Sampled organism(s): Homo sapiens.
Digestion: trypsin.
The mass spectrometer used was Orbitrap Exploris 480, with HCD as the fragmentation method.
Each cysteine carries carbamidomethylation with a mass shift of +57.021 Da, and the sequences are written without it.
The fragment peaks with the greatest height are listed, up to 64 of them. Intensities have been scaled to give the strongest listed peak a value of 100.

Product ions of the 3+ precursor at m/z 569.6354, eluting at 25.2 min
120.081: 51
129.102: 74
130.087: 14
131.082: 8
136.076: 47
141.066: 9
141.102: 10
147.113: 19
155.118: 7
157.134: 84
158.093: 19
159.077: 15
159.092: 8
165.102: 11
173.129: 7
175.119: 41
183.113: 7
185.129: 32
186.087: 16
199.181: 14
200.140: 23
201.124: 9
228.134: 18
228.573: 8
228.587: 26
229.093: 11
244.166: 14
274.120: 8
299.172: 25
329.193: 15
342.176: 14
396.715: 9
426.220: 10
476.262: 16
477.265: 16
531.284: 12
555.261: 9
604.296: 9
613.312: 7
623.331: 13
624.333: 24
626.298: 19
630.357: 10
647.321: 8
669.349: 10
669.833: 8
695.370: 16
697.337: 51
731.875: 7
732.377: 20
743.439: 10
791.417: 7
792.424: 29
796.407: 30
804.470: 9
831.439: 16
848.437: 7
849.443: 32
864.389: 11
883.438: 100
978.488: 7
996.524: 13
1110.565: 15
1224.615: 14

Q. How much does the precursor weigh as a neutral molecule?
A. 1705.884 Da = 3 × (m/z − 1.00728).

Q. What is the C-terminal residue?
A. Arginine, R.

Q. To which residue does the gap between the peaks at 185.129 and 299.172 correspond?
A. Gap 114.043: asparagine (N), residue mass 114.043.

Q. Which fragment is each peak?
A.
175.119  y1 +R
426.220  y3 +NH
555.261  y4 +E
626.298  y5 +A
697.337  y6 +A
796.407  y7 +V
883.438  y8 +S
996.524  y9 +I
1110.565  y10 +N
1224.615  y11 +N
669.349  y12 2+ +L
185.129  b2 +AL
299.172  b3 +N
158.093  y1-NH3
604.296  y11-NH3 2+
157.134  a2
342.176  int(LNN)

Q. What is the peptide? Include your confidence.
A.
1. ALNALNNISVAAENHR | secure, 99%

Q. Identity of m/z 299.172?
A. m/z 299.172 corresponds to b3, i.e. the first 3 residues (ALN), charge 1+.

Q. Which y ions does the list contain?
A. y1, y3, y4, y5, y6, y7, y8, y9, y10, y11 and y12.

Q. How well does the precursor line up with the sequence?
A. The theoretical m/z is 569.6359, which gives an error of -0.9 ppm.

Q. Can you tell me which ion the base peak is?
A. The signal at m/z 883.438 is annotated y8: the last 8 residues (SVAAENHR), charge 1+.